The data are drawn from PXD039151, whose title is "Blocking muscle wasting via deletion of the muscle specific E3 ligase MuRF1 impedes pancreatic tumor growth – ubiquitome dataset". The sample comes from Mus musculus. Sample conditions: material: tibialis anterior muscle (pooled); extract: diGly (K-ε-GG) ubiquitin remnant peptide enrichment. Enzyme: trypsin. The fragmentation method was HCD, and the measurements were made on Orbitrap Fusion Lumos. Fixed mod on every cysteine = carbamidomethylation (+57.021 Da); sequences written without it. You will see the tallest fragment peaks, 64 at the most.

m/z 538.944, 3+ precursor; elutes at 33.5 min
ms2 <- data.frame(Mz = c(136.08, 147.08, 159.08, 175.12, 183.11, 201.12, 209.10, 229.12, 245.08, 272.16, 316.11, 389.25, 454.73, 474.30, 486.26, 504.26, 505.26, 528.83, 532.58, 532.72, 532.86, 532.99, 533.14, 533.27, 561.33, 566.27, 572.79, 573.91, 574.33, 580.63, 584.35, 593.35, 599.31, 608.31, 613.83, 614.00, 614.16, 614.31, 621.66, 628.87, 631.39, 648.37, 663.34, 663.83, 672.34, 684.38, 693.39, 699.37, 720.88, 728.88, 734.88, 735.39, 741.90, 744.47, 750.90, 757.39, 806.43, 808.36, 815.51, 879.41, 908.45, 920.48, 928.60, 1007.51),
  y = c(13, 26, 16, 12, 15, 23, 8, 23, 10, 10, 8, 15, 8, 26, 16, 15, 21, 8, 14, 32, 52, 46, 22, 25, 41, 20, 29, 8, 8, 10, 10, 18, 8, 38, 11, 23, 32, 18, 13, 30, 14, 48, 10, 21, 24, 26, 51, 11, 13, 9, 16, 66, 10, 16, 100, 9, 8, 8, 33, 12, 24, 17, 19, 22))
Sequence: TGLQAHVWRPGAGHQ, 99%
Molecular formula: C71H107N25O19; Theoretical neutral mass: 1613.8175 Da; Share of listed intensity explained: 26%; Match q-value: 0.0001; Protein's organism: Mus musculus; Order not shown by the fragments: Q4-A5, W8-R9, P10-H14
Explained peaks:
147.08: y1 +Q
566.27: y6
908.45: y8 +WR
454.73: y8(2+)
1007.51: y9 +V
504.26: y9(2+)
572.79: y10(2+) +H
672.34: y12(2+) +QA
728.88: y13(2+) +L
486.26: y13(3+)
757.39: y14(2+) +G
505.26: y14(3+)
159.08: b2 +TG
272.16: b3 +L
608.31: b6 +QAH
734.88: b14(2+)
663.83: y12-17(2+)
533.27: precursor-17(3+)
Looks chimeric with: YKCEIGGASSSSIVR, 3+, precursor 538.60. Ions: y1 175.12, y4 474.30, y5 561.33, y6 648.37, b7 808.36, b8 879.41, y10 920.48